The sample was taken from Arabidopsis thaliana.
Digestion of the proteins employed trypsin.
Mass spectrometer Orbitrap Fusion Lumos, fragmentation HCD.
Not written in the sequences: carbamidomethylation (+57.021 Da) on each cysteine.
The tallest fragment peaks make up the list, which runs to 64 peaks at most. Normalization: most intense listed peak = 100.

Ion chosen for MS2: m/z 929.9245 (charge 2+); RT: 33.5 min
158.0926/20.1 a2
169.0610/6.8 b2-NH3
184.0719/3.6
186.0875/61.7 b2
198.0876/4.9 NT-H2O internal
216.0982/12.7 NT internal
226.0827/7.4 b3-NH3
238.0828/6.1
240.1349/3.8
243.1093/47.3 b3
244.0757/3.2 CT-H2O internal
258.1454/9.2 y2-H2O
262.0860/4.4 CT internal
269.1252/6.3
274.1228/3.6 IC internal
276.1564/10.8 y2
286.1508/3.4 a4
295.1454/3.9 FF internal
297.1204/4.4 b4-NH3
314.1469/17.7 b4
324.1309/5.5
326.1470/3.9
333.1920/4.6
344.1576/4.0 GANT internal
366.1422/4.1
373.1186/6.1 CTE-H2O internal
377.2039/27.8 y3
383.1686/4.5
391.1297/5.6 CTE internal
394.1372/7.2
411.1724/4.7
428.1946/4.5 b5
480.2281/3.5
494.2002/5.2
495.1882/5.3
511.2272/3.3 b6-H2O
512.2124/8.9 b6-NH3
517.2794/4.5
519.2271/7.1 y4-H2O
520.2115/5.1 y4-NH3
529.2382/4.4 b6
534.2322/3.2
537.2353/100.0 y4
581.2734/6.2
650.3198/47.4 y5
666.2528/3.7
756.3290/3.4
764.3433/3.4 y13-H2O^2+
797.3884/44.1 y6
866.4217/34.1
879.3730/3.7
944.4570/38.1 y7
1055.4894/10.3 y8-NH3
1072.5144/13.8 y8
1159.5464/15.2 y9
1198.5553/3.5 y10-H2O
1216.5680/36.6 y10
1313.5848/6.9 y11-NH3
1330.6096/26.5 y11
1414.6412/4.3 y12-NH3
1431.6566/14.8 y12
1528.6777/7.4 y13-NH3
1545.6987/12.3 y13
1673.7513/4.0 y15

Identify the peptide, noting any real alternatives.
NAGANTNGSQFFICTEK 99%

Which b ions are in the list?
b2, b3, b4, b5 and b6.

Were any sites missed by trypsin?
None present.

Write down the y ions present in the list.
y2, y3, y4, y5, y6, y7, y8, y9, y10, y11, y12, y13 and y15.

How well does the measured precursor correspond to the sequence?
Taking 929.9231 as the calculated m/z, the error equals +1.6 ppm.